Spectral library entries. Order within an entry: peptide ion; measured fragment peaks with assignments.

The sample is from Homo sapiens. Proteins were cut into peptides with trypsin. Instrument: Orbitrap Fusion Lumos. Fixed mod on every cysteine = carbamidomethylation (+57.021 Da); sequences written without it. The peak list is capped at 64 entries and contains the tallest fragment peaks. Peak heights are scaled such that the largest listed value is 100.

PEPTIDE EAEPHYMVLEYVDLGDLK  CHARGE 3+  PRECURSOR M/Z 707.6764
```text
1925.561 / 15%
1283.121 / 13%
1241.560 / 15%
1213.616 / 13%
1199.541 / 34% = b10+
1181.519 / 20% = b10-H2O+
1071.509 / 18%
1070.492 / 25% = b9+
1052.506 / 24%
1051.536 / 38% = y9+
957.414 / 61% = b8+
939.403 / 64% = b8-H2O+
922.488 / 65% = y8+
858.342 / 28% = b7+
856.383 / 19%
840.332 / 46% = b7-H2O+
759.424 / 67% = y7+
727.303 / 16% = b6+
709.290 / 37% = b6-H2O+
660.355 / 100% = y6+
546.236 / 19% = b5-H2O+
545.330 / 50% = y5+
491.267 / 14%
432.243 / 36% = y4+
414.232 / 12% = y4-H2O+
401.167 / 19% = internal DLGD
344.200 / 12% = internal MVL
303.251 / 11%
267.004 / 12%
260.197 / 45% = y2+
243.134 / 26% = internal LE
235.143 / 14%
235.120 / 18% = internal PH
201.122 / 14%
185.126 / 11%
178.195 / 51%
175.119 / 18%
```
Confidence in the match: 99%

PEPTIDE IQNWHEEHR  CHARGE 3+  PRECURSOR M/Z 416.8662
```text
1018.415 / 7%
943.397 / 8%
916.364 / 10%
893.403 / 26% = y6+
807.304 / 19%
707.320 / 90% = y5+
678.258 / 12%
589.340 / 17%
570.263 / 84% = y4+
568.250 / 9% = y8++
559.743 / 100% = y8-NH3++
559.250 / 40% = y8-H2O++
552.246 / 13% = y4-H2O+
551.229 / 20%
550.735 / 22%
549.220 / 18%
542.225 / 7%
533.210 / 8% = internal HEEH
521.222 / 18%
504.224 / 27% = y7++
452.196 / 16%
447.207 / 12% = y6++
441.220 / 33% = y3+
438.692 / 18% = y6-NH3++
438.190 / 9% = internal NWH
435.481 / 7%
425.259 / 9%
411.177 / 7%
390.248 / 12%
354.164 / 56% = y5++
312.177 / 79% = y2+
284.100 / 7%
273.133 / 17%
254.406 / 6%
245.076 / 17%
243.108 / 15% = internal QN
242.150 / 10% = b2+
226.081 / 7%
225.121 / 10% = b2-NH3+
225.098 / 14%
217.082 / 13%
187.088 / 7%
181.061 / 7%
178.193 / 25%
175.118 / 69% = y1+
175.104 / 8%
159.091 / 32% = imm. W
154.726 / 5%
140.847 / 4%
131.117 / 19%
130.087 / 6%
130.064 / 6%
129.102 / 23%
120.080 / 12%
114.841 / 4%
114.781 / 4%
113.779 / 4%
```
Confidence in the match: 99%